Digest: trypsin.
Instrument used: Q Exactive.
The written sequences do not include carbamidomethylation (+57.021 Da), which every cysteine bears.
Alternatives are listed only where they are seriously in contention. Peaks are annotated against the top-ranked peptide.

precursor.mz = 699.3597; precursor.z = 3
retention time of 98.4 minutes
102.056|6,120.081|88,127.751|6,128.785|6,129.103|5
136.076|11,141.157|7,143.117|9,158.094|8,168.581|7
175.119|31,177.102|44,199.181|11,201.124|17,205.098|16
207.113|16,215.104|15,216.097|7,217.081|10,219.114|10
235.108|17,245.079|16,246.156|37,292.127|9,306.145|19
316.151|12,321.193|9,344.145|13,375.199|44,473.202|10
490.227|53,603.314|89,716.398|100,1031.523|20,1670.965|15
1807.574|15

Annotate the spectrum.
| m/z | ion |
|---|---|
| 102.056 | imm(E) |
| 120.081 | imm(F) |
| 158.094 | y1-NH3 |
| 175.119 | y1 |
| 177.102 | a2 |
| 201.124 | internal SI |
| 205.098 | b2 |
| 207.113 | internal FS-CO |
| 215.104 | internal VD |
| 217.081 | internal DE-CO |
| 219.114 | internal FA |
| 235.108 | internal FS |
| 245.079 | internal DE |
| 246.156 | y2 |
| 292.127 | b3 |
| 306.145 | internal SFA |
| 316.151 | internal IDS |
| 344.145 | internal VDE |
| 375.199 | y3 |
| 473.202 | y4-NH3 |
| 490.227 | y4 |
| 603.314 | y5 |
| 716.398 | y6 |
| 1031.523 | y9 |

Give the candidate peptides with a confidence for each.
GFSFAVVDEIDSILIDEAR (99%)

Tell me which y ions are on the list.
y1, y2, y3, y4, y5, y6 and y9.

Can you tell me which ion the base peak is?
Assignment for m/z 716.398: y6, i.e. the last 6 residues (LIDEAR), charge 1+.